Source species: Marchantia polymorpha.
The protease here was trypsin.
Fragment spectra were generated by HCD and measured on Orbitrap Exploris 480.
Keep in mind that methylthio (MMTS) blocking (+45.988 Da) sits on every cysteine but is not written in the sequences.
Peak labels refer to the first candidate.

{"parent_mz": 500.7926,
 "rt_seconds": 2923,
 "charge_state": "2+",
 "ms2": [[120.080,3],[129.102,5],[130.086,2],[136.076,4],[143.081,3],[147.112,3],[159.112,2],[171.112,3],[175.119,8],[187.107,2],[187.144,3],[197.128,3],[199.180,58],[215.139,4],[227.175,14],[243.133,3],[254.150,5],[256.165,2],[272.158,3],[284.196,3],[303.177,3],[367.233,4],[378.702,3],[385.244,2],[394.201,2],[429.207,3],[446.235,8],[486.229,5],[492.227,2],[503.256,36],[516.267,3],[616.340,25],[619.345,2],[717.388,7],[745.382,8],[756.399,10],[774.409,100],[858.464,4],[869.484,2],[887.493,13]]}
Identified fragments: internal IG (171.112), y1 (175.119), internal TL-28 (187.144), internal TL-18 (197.128), a2 (199.180), internal TL (215.139), b2 (227.175), internal IGT-18 (254.150), internal IGT (272.158), b3 (284.196), b4-18 (367.233), y8-18^2 (378.702), b4 (385.244), y4-17 (429.207), y4 (446.235), y5-17 (486.229), y5 (503.256), y6 (616.340), y7 (717.388), y8-18 (756.399), y8 (774.409), y9-18 (869.484), y9 (887.493)
Likeliest peptide: IIGTLGPSSR
ID confidence: confident, 99%
Modifications: none | Precursor error: -0.6 ppm | Explained intensity: 86% | Backbone bonds with an ion: 7 of 9 | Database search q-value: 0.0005 | Neutral mass: 999.571 Da